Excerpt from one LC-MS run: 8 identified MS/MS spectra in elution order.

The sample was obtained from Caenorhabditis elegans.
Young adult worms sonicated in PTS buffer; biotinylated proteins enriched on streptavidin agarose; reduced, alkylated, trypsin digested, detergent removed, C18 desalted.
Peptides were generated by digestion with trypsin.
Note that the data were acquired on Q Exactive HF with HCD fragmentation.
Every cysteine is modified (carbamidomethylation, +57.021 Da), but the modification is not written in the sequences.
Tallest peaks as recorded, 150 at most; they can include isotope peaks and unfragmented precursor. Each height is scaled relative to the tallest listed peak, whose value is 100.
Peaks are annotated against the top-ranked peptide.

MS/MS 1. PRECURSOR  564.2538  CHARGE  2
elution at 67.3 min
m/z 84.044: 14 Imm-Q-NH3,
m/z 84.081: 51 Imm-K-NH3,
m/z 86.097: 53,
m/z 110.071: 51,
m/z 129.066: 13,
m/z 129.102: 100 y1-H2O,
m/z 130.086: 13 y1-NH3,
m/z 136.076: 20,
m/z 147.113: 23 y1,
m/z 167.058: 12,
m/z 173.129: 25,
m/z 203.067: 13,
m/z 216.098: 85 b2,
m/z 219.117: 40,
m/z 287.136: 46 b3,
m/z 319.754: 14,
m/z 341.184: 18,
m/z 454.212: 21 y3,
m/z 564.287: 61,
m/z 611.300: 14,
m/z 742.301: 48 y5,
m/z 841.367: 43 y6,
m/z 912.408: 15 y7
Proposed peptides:
1) TNAVCQCFK (99%)
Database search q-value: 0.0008

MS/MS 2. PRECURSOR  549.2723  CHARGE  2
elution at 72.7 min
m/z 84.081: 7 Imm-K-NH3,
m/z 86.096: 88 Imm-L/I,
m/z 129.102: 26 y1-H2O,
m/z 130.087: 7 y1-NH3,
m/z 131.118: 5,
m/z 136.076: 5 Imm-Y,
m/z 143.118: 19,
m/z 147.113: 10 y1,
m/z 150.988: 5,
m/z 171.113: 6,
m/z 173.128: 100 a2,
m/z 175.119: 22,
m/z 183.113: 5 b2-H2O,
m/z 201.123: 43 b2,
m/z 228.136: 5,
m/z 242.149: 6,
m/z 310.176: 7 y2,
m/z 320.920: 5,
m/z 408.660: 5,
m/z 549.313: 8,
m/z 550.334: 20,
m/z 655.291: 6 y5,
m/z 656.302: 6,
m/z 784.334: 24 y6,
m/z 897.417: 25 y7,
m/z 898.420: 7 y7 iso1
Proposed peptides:
1) SIIESEEYK (99%)
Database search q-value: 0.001

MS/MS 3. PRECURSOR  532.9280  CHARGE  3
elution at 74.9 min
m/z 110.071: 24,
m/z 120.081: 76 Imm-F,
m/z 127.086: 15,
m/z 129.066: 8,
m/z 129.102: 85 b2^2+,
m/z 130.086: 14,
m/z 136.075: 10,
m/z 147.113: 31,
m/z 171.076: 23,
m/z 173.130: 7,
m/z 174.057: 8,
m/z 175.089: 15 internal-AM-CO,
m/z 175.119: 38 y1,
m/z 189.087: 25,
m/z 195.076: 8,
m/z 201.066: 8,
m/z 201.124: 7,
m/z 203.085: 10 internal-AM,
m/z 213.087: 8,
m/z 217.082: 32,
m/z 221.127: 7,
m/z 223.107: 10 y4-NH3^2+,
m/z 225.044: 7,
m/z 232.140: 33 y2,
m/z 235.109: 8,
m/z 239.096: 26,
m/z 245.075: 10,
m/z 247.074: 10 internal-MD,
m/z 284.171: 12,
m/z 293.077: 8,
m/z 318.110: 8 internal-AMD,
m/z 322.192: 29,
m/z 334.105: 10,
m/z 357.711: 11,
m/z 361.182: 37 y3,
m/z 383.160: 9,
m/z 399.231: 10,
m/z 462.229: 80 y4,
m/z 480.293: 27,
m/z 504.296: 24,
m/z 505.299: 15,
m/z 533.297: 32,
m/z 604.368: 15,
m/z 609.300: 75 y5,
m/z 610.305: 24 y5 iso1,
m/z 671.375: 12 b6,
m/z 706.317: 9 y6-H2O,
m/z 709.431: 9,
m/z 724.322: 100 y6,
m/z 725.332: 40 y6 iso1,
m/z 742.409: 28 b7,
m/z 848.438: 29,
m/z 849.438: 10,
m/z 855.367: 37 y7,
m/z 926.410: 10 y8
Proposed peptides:
1) KKEEGVAMDFTEGR (99%)
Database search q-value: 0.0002

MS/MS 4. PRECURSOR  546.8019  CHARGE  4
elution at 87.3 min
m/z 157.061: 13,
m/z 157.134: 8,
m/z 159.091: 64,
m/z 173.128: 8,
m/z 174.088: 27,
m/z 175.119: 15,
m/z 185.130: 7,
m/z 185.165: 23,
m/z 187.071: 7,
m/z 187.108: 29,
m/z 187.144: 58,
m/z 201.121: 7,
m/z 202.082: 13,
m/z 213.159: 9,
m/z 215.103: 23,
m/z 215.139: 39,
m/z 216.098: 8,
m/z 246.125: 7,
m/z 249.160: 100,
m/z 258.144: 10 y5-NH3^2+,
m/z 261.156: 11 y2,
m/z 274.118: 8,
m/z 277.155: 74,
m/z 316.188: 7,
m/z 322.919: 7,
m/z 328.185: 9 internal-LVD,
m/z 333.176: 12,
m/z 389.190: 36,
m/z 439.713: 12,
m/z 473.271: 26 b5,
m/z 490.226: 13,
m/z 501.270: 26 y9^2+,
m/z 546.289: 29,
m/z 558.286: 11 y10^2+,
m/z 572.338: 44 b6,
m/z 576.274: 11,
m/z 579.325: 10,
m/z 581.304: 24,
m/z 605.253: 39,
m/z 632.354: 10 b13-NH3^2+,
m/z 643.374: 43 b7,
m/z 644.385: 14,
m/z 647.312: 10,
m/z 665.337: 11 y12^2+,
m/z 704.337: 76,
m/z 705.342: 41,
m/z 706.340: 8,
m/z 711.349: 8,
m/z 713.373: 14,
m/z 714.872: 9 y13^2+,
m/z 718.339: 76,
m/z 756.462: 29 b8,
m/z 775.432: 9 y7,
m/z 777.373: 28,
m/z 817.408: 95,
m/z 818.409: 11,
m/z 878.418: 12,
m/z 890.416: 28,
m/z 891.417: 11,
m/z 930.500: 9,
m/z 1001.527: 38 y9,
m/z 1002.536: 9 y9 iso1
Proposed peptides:
1) KTTAAVALVDVNPEDKSALNK (90%)
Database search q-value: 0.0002
Probable co-eluting peptide: NSWGAGWGEK, 2+, precursor 546.25. Ions: b2 202.082, y3 333.176, y5 576.274, y6 647.312, y7 704.337, y8 890.416

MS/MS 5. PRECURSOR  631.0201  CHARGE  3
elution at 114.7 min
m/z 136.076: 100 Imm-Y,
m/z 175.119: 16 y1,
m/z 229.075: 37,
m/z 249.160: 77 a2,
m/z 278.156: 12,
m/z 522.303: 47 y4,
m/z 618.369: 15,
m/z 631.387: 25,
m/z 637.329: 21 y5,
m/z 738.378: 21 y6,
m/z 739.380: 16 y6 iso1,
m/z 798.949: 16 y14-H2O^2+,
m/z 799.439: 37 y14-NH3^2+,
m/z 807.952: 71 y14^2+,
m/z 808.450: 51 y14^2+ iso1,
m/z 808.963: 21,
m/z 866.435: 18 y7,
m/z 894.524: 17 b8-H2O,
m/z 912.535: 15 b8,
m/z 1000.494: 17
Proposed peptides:
1) LYPRPVVSLQTDSFLR (90%)
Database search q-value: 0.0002

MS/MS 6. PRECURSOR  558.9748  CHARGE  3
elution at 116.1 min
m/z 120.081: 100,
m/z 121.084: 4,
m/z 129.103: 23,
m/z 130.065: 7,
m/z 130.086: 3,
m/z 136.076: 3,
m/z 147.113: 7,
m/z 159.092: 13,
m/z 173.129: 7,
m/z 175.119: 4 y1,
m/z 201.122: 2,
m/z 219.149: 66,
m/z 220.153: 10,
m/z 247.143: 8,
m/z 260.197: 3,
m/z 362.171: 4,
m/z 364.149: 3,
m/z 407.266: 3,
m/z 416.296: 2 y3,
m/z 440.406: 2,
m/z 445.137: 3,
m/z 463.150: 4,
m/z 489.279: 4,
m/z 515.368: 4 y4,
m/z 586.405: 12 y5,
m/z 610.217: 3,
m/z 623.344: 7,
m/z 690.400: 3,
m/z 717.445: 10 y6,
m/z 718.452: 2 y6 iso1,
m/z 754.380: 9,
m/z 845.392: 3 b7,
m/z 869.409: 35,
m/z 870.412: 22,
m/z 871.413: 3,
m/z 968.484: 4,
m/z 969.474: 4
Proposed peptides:
1) TKEELDELMAVIKR (90%)
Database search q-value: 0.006

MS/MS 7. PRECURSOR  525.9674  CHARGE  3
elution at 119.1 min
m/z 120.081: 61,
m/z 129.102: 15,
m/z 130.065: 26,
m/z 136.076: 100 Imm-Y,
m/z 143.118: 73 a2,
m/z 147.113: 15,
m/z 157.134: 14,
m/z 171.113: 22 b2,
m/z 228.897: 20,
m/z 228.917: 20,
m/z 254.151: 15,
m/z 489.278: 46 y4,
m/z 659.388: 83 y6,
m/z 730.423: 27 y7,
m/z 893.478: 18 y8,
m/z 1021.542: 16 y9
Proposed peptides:
1) AVLSAIQYAGLNSLR (90%)
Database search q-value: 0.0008

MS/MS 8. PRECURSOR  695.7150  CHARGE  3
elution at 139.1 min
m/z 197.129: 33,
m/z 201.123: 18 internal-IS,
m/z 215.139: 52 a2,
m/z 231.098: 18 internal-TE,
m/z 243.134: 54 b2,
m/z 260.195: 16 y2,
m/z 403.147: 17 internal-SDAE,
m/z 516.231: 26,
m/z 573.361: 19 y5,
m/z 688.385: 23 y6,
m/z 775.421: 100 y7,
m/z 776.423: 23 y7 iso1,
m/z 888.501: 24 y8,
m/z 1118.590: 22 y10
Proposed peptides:
1) ELVLENGVLTEISDAEILK (90%)
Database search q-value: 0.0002